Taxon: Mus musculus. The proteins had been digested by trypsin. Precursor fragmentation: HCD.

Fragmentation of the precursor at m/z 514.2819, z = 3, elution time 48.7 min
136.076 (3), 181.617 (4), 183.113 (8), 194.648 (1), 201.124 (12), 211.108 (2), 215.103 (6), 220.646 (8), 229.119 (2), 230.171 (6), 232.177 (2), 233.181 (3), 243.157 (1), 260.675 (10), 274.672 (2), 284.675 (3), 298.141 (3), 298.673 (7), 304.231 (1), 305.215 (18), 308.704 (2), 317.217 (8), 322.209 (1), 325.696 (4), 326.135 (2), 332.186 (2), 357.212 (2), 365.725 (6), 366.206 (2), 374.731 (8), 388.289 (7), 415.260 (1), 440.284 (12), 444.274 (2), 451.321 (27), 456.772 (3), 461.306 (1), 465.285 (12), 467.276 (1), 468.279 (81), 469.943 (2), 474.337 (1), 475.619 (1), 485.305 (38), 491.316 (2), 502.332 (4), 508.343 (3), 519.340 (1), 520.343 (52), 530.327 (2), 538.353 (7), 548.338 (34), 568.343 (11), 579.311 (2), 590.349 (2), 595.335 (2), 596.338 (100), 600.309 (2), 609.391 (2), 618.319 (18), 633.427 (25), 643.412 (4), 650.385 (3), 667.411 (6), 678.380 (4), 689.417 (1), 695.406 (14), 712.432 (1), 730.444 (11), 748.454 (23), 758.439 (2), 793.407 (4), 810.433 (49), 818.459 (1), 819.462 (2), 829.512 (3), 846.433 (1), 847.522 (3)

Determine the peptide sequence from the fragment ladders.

The neutral mass is 1539.824 Da for the 3+ precursor at m/z 514.2819.

y series | from C-terminus | start H2O + H+ (19.018):
y1 451.321: +432.303 = K(+304.21)
y2 618.319: +166.998 = S(+79.97)
y4 846.433: +228.114 = possibly D + L/I, or E + V (order not shown)
Gap between the last y ion and the whole peptide (MH+): 694.40 = a gap, not read here

In the b series, reading runs from the N-terminus and begins at a proton (1.007):
b1 468.279: +467.272 = Y with the terminal +304.21
b2 596.338: +128.059 = Q
b3 695.406: +99.068 = V
b4 810.433: +115.027 = D
How far from the last b ion to MH+ minus water? 712.39 = a gap, not read here

Given the precursor mass, the b ion at 810.433 and the y ion at 618.319 break bonds that are 113.09 apart: L/I

The matched peptide reads [+304.2071]-YQVDLS[+79.9663]K[+304.2071] and has a calculated mass of 1539.820 Da. Note that the steps do not separate L from I.

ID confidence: 0.99
Matched peaks: 596.34 = b2 | 468.28 = b1 | 520.34 = y2-H3PO4 | 810.43 = b4 | 451.32 = y1 | 633.43 = y3-H3PO4 | 748.45 = y4-H3PO4 | 618.32 = y2 | 305.22 = whole tag | 695.41 = b3 | 201.12 = int. DL-CO | 440.28 = a1 | 568.34 = a2 | 260.68 = y2-H3PO4(2+) | 317.22 = y3-H3PO4(2+) | 374.73 = y4-H3PO4(2+) | 667.41 = a3 | 215.10 = int. VD | 793.41 = b4-NH3 | 678.38 = b3-NH3 | 136.08 = Imm-Y | 847.52 = y5-H3PO4 | 600.31 = y2-H2O | 579.31 = b2-NH3 | 229.12 = int. DL | 366.21 = y3(2+) | 846.43 = y4